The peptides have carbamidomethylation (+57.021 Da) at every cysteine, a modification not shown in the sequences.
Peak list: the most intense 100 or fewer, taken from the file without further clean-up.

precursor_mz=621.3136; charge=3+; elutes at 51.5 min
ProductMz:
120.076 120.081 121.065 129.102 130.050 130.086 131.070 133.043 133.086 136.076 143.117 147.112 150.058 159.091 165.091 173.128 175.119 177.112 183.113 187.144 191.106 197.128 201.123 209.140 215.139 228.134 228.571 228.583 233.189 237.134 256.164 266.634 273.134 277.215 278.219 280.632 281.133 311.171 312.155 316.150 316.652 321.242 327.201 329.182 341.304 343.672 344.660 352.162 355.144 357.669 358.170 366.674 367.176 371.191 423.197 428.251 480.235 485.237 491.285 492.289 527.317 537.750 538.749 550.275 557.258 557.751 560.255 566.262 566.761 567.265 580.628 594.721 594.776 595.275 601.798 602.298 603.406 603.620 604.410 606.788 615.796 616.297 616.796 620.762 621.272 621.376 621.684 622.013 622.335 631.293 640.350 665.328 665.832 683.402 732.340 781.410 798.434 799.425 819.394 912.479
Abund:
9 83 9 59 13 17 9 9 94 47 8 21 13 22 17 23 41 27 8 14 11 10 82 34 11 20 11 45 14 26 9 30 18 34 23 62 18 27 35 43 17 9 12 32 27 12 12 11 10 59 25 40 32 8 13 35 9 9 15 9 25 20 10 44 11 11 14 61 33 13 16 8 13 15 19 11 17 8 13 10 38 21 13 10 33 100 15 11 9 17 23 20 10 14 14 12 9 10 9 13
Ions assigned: [(209.140, "a2"), (237.134, "b2"), (256.164, "internal-GVV"), (280.632, "b5^2+"), (281.133, "b5^2+ 13C"), (311.171, "internal-TLN-18"), (316.150, "b6^2+"), (316.652, "b6^2+ 13C"), (327.201, "internal-VVQ"), (329.182, "internal-TLN"), (352.162, "b3"), (357.669, "b7-18^2+"), (358.170, "b7-18^2+ 13C"), (366.674, "b7^2+"), (367.176, "b7^2+ 13C"), (371.191, "internal-DGVV"), (423.197, "b4"), (480.235, "b9^2+"), (537.750, "b10^2+"), (557.258, "b11-18^2+"), (557.751, "b11-17^2+"), (560.255, "b5"), (566.262, "b11^2+"), (566.761, "b11^2+ 13C"), (567.265, "b11^2+ 13C2"), (606.788, "b12-18^2+"), (615.796, "b12^2+"), (616.297, "b12^2+ 13C"), (616.796, "b12^2+ 13C2"), (631.293, "b6"), (665.328, "b13^2+"), (665.832, "b13^2+ 13C"), (732.340, "b7")]
Top hit: HVDAHATLNDGVVVQVMG (confidence 0.99)
Mods: none; Elemental formula: C79H128N24O26S; Share of listed intensity explained: 34%; Protein match: Ras GTPase-activating protein-binding protein 1 (G3BP1, Q13283); Position in protein: 79-96

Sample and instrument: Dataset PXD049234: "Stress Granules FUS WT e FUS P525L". Source species: Homo sapiens. Sample conditions: material: stress granule immunoprecipitate; genotype: FUS wild type; treatment: anti-GFP pull-down (GFP-G3BP1); stress: sodium arsenite 0.5 mM. Protease: trypsin. Spectra were recorded on Orbitrap Exploris 480 using HCD fragmentation.